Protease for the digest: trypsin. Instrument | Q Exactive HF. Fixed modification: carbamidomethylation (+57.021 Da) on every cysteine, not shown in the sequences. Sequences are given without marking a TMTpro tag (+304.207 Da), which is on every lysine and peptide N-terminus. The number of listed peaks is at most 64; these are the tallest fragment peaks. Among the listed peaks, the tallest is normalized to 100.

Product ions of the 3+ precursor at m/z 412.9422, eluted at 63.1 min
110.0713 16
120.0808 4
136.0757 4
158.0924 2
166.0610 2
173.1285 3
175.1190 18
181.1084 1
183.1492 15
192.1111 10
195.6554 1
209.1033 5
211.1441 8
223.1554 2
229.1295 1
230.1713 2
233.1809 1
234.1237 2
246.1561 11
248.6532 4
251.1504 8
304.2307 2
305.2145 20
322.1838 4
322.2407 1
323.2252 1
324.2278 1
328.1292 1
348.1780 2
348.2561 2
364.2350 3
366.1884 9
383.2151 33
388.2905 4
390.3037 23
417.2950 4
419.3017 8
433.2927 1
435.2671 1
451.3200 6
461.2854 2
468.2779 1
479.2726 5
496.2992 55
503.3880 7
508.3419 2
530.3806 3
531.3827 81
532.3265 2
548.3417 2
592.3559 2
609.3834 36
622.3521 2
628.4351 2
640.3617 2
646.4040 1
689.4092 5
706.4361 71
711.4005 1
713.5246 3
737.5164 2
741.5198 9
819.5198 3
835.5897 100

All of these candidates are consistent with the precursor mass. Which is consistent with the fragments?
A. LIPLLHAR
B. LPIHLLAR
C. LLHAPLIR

The answer is A.

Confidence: firm
Peaks accounted for: 110.0713 immonium H, 158.0924 y1-NH3, 175.1190 y1, 181.1084 internal HA-CO, 183.1492 internal IP-CO, 192.1111 y3++, 209.1033 internal HA, 211.1441 internal IP, 223.1554 internal LH-CO, 229.1295 y2-NH3, 246.1561 y2, 248.6532 y4++, 251.1504 internal LH, 305.2145 tag ion, 324.2278 internal IPL, 364.2350 internal LLH, 366.1884 y3-NH3, 383.2151 y3, 390.3037 a1, 461.2854 internal PLLH, 479.2726 y4-NH3, 496.2992 y4, 503.3880 a2, 531.3827 b2, 532.3265 internal PLLHA, 592.3559 y5-NH3, 609.3834 y5, 628.4351 b3, 689.4092 y6-NH3, 706.4361 y6, 713.5246 a4, 741.5198 b4, 819.5198 y7